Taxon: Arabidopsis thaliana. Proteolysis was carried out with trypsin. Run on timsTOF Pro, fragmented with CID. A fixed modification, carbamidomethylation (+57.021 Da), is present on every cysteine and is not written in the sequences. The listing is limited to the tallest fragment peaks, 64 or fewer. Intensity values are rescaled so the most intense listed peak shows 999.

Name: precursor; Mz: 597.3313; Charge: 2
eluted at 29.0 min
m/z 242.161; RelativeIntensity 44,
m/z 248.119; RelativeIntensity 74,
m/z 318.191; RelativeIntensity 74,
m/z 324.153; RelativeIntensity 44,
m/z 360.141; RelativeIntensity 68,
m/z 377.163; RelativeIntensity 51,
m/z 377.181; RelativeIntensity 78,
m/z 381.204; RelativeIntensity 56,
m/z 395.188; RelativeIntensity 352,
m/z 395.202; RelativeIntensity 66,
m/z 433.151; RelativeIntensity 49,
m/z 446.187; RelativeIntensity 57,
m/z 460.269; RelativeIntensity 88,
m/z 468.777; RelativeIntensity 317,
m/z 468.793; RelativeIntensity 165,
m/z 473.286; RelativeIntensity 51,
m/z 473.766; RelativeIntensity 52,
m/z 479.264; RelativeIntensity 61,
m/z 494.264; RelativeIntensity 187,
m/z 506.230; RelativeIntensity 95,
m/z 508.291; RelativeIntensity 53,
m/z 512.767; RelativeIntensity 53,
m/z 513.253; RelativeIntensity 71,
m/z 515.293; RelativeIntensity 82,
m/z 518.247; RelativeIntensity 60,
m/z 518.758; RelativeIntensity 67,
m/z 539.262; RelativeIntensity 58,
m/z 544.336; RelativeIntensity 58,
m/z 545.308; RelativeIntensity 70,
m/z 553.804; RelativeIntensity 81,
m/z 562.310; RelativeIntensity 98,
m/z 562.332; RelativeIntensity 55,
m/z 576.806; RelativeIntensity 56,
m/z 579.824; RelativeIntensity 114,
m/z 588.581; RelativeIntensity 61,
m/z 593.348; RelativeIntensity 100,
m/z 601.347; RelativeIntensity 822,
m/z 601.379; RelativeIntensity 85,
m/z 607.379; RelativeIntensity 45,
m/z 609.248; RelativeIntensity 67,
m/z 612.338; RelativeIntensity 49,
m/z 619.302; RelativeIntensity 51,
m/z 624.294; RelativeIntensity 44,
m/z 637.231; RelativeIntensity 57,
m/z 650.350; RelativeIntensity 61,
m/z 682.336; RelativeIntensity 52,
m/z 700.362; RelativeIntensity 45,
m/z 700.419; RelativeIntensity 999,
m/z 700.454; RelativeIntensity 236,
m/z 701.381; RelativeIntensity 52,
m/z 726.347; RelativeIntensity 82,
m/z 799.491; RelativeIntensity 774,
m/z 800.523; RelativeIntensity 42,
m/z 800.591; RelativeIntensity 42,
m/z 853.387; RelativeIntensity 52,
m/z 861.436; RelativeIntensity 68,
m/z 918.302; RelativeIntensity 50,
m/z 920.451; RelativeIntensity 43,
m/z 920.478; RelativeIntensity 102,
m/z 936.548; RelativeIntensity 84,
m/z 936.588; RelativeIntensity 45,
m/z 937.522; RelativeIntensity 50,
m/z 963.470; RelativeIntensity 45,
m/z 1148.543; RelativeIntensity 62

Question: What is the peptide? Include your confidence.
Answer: AWHVVGAGLQR
How sure: firm, 99%

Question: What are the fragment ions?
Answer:
473.286 y4
601.347 y6
700.419 y7
799.491 y8
936.548 y9
468.777 y9(2+)
395.188 b3
650.350 b6
460.269 y9-NH3(2+)
377.181 b3-H2O

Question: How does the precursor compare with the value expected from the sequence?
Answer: Calc. m/z 597.3305, error +1.3 ppm.

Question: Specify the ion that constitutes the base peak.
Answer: Ion: y7. m/z: 700.419. Corresponds to the last 7 residues (VGAGLQR), charge 1+.

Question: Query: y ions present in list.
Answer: y4, y6, y7, y8 and y9.